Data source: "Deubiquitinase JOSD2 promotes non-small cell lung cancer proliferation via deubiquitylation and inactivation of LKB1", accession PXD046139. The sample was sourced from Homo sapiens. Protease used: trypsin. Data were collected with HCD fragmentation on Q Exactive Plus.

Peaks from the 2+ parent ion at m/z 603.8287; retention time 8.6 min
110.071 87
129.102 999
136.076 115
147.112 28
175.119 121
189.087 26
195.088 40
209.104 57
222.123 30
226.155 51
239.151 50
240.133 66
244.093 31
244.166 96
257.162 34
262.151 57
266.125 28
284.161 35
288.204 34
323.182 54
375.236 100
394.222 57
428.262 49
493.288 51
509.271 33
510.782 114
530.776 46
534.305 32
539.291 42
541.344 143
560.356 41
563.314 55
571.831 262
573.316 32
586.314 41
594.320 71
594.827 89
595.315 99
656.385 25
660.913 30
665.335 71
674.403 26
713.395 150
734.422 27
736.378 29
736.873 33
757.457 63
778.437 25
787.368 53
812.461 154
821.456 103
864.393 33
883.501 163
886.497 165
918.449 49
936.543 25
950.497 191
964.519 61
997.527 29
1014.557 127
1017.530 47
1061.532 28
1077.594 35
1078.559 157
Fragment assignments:
175.119: y1
288.204: y2
534.305: y4
734.422: y6
821.456: y7
950.497: y8
1078.559: y9
257.162: b2
757.457: y7-CH4SO
886.497: y8-CH4SO
1014.557: y9-CH4SO
1061.532: y9-NH3
530.776: y9-H2O^2
239.151: b2-H2O
240.133: b2-NH3
571.831: prec-CH4SO^2
594.827: prec-H2O^2
595.315: prec-NH3^2
Ranking:
  KQESTVM(ox)VLR | confident
Modifications: oxidation on M7 | Formula: C50H91N15O17S | Theoretical neutral mass: 1205.6438 Da | Precursor error: -0.8 ppm | Matched intensity: 32% | Order not shown by the fragments: T5-V6, M7-V8